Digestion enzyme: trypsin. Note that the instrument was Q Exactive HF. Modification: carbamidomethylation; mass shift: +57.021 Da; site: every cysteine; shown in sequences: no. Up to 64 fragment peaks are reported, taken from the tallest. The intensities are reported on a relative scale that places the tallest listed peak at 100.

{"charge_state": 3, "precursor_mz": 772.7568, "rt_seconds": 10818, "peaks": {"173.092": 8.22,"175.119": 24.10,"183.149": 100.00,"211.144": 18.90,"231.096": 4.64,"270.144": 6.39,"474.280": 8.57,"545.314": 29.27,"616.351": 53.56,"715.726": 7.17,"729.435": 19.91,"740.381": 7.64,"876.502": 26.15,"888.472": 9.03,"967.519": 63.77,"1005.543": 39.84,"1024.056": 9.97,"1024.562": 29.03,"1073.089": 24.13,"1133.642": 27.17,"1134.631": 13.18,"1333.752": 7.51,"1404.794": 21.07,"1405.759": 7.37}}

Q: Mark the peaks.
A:
mz,ion
175.119,y1 +R
474.280,y4 +GNK
545.314,y5 +A
616.351,y6 +A
729.435,y7 +I
876.502,y8 +F
1005.543,y9 +E
1133.642,y10 +K
1333.752,y12 +SL
1404.794,y13 +A
967.519,y18++
1024.056,y19++ +I
173.092,b2 +TA
270.144,b3 +P
183.149,internal-PI-CO
211.144,internal-PI
231.096,internal-TE

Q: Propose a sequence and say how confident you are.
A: TAPIGTEELASLKEFIAAGNKR
Confidence in the match: confident

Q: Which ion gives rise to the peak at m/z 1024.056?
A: m/z 1024.056 represents y19++, namely the last 19 residues (IGTEELASLKEFIAAGNKR), charge 2+.

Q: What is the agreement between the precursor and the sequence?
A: m/z calculated: 772.7568. Resulting error: 0.0 ppm.

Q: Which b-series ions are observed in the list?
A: b2 and b3.

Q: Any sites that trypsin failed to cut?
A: The number of missed sites is 2: after K13 and K21.